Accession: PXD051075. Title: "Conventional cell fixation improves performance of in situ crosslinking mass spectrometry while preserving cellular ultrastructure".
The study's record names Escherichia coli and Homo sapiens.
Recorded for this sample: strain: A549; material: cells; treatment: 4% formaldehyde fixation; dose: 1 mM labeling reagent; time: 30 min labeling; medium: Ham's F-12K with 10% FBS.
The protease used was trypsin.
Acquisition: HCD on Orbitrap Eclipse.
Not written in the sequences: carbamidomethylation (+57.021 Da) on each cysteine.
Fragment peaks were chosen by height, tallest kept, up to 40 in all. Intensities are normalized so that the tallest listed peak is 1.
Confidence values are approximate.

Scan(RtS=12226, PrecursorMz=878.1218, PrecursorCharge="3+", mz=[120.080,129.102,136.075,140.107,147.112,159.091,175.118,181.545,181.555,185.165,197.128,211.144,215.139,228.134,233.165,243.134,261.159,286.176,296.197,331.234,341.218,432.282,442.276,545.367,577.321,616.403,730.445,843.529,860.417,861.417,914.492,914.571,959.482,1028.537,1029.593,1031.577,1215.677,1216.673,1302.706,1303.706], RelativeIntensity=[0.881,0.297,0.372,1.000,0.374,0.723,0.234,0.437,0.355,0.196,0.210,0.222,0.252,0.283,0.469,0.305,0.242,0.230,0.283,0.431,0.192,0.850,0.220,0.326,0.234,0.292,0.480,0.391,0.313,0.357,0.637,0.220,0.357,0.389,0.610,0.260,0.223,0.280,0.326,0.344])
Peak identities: {"120.080": "imm F", "432.282": "y3", "159.091": "imm W", "1029.593": "y9", "730.445": "y6", "233.165": "a2", "331.234": "y2", "843.529": "y7", "147.112": "y1", "959.482": "b9", "1303.706": "y11 isotope", "545.367": "y4", "1302.706": "y11", "860.417": "b8", "243.134": "int. LE", "129.102": "y1-H2O", "616.403": "y5", "296.197": "int. PVV", "228.134": "int. LN", "1216.673": "y10 isotope", "215.139": "int. IT", "261.159": "b2", "286.176": "int. TK[+56.0262]", "1215.677": "y10", "914.571": "y8", "197.128": "int. PV"}
Ranked matches:
1. LFNDSSPVVLEESWDALNAITK[+56.0262]K, probable
Modified residues: propionylation on K22
Molecular formula: C119H186N28O39
Calculated monoisotopic mass: 2631.3432 Da
Error: +0.1 ppm
Residues whose order the peaks leave open: L1-F2, N3-V8, L10-E12